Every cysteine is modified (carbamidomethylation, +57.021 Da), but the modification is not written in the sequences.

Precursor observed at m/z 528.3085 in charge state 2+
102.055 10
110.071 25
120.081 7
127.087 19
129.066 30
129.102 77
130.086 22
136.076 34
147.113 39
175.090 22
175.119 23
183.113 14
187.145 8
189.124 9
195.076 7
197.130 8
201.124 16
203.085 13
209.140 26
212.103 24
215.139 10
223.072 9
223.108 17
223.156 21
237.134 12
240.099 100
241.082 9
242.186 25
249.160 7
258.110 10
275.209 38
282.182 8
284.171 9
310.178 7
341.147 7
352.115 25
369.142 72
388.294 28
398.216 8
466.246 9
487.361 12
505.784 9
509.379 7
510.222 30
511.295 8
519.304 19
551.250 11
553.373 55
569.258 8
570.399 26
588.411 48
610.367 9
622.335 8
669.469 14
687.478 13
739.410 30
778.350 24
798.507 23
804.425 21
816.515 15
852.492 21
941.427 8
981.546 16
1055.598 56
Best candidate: [-18.0106]-EQEVTVLKK (75%) / none of these (25%)
Peak annotations: 240.099: b2; 129.102: y1-H2O; 369.142: b3; 588.411: y5; 147.113: y1; 275.209: y2; 388.294: y3; 570.399: y5-H2O; 352.115: b3-NH3; 242.186: internal LK; 212.103: a2; 798.507: y7-H2O; 130.086: y1-NH3; 519.304: p-H2O^2+; 201.124: internal VT; 816.515: y7; 669.469: y6-H2O; 183.113: internal VT-H2O; 687.478: y6; 487.361: y4; 551.250: b5-H2O; 102.055: immonium E; 258.110: internal QE; 223.072: b2-NH3; 569.258: b5; 341.147: a3

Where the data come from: The study covers Homo sapiens and Mus musculus. Conditions of this sample: material: testis lysate; treatment: anti-WSB2 pull-down. The proteins underwent trypsin digestion. Measurements were performed with Orbitrap Fusion Lumos as the instrument. Fragments with a clear isotope pattern were recalculated as singly charged ions.